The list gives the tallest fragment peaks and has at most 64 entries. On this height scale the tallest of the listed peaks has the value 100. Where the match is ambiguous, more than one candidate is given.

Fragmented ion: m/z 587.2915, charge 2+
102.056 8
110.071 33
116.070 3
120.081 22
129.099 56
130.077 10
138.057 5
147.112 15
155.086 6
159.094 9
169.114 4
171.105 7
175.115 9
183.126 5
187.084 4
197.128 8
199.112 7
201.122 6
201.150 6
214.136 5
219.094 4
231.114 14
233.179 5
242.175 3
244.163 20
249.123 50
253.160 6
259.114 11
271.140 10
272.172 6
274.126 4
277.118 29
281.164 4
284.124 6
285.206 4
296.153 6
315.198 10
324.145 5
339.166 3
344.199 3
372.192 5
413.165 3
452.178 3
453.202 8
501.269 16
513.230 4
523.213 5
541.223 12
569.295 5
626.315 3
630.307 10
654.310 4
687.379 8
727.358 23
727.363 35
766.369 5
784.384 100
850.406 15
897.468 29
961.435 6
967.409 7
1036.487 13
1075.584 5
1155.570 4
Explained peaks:
784.384	y8
249.123	a2
727.363	y7
277.118	b2
897.468	y9
120.081	imm. F
244.163	y2
501.269	y5
147.112	y1
315.198	y3
630.307	y6
102.056	a1
284.124	int(GPE)
372.192	b3-H2O
766.369	y8-H2O
413.165	int(PEGE)
Shortlist:
1. EFIGPEGEAPK (99%)
Modified residues: none
Elemental formula: C53H80N12O18
Monoisotopic mass: 1172.5714 Da
Precursor mass error: -2.5 ppm
Explained intensity: 48%
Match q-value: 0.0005

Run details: The digestion used trypsin.